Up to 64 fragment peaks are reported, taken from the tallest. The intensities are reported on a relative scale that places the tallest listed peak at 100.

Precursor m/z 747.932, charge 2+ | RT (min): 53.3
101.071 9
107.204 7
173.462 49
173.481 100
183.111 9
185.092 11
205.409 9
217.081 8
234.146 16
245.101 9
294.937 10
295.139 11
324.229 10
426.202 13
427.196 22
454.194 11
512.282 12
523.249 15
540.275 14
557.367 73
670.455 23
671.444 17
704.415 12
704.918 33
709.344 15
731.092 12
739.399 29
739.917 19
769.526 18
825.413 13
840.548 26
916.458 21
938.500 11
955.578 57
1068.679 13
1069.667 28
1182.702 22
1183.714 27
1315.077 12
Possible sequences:
1. SPQNLDAVLPILSK | 99%
Modifications: none | Molecular formula: C67H115N17O21 | Backbone bonds with an ion: 10 of 13 | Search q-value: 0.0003 | Source protein: 5-methyltetrahydropteroyltriglutamate--homocysteine S-methyltransferase (met26, B6K226) | Residues: 320-333 | Organism: Schizosaccharomyces japonicus | Observed mass: 1493.849 Da | Order not shown by the fragments: P10-L12, S13-K14
Ions assigned: y2 = 234.15, y5 = 557.37, y6 = 670.46, y7 = 769.53, y8 = 840.55, y9 = 955.58, y10 = 1068.68, y11 = 1182.70, y13^2 = 704.42, b2 = 185.09, b4 = 427.20, b5 = 540.28, b8 = 825.41, b9 = 938.50, b3-H2O = 295.14, b5-NH3 = 523.25, a5 = 512.28, internal LPI = 324.23, immonium Q = 101.07, y11 13C = 1183.71

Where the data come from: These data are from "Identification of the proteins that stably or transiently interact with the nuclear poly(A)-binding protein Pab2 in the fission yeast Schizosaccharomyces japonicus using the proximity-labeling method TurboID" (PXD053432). The origin of the sample is Schizosaccharomyces japonicus. Recorded for this sample: material: vegetative cells; genotype: Pab2-TurboID fusion; treatment: bait: Pab2-TurboID proximity labeling; extract: streptavidin enrichment of biotinylated proteins. Digestion of the proteins employed trypsin. The instrument was Orbitrap Fusion, and the fragmentation method was HCD.